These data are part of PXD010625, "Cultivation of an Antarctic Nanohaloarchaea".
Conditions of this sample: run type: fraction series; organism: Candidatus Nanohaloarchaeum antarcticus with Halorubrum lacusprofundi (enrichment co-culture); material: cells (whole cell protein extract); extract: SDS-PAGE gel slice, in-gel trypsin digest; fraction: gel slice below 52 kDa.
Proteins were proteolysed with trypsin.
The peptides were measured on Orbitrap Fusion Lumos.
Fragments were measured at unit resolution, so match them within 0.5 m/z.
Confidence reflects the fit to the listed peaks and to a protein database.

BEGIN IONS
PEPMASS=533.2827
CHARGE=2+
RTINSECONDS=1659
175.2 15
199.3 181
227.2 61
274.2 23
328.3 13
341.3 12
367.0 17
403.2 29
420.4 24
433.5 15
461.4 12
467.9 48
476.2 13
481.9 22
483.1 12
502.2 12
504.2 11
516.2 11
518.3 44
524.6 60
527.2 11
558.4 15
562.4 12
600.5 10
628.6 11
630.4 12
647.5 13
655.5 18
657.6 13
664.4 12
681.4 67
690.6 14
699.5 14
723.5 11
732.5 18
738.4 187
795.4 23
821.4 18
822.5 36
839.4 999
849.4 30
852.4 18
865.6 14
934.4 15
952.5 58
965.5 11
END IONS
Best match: LITGYDEVR
Posterior probability: 99%
Error: +0.6 ppm | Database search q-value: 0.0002 | Observed mass: 1064.551 Da
Interpreted peaks: 839.4 y_7; 738.4 y_6; 199.3 a_2; 681.4 y_5; 227.2 b_2; 952.5 y_8; 467.9 y_8-H2O²⁺; 518.3 y_4; 822.5 y_7-NH3; 403.2 y_3; 420.4 y_7²⁺; 274.2 y_2